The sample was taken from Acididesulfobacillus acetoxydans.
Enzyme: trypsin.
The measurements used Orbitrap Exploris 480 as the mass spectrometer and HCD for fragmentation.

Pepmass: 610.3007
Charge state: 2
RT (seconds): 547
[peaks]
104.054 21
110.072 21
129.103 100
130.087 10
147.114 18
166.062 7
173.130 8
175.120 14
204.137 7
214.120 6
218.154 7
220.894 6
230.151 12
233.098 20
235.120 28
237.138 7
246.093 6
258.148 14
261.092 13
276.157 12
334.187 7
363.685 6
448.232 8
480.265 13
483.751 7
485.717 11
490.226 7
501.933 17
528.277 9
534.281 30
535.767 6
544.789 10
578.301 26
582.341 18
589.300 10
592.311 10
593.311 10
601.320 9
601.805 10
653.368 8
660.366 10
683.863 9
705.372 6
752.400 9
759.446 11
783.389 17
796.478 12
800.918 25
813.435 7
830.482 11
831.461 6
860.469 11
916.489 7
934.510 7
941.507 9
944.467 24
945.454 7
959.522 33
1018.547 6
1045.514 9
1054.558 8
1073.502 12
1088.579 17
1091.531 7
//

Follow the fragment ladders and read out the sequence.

At charge 2+, a precursor m/z of 610.3007 gives a neutral mass of 1218.587 Da.

From the C-terminus, the y series, with water plus one proton (19.018) as its origin:
y1 147.114: +128.096 = K
y2 276.157: +129.043 = E
y? 660.366: +384.209 = a gap of unknown composition
y? 759.446: +99.080 = V
y? 830.482: +71.036 = A
y? 959.522: +129.040 = E
y? 1088.579: +129.057 = E
Step from the last y ion to MH+: 131.02 = M

b series from the N-terminal end, starting value H+ (1.007):
b2 261.092: +260.085 = a gap (could be E + M, in either order)
b? 944.467: +683.375 = a gap of unknown composition
b? 1073.502: +129.035 = E
Remainder from the last b ion to MH+ minus water: 128.08 = K

So far the sequence reads MEEAV{384.209}EK, with masses in place of the unread parts.

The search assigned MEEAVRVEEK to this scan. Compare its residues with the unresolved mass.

384.209 Da is RVE, whose residues add up to 384.212.
The peptide's calculated mass is 1218.591 Da.

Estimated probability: 90%
Ion assignments:
y1	147.114
y2	276.157
y5	660.366
y6	759.446
y7	830.482
y8	959.522
y8++	480.265
y9	1088.579
y9++	544.789
b2	261.092
b8	944.467
b9	1073.502
y1-H2O	129.103
y1-NH3	130.087
y2-H2O	258.148
y8-H2O	941.507
a2	233.098
a9	1045.514
precursor-NH3++	601.805
imm M	104.054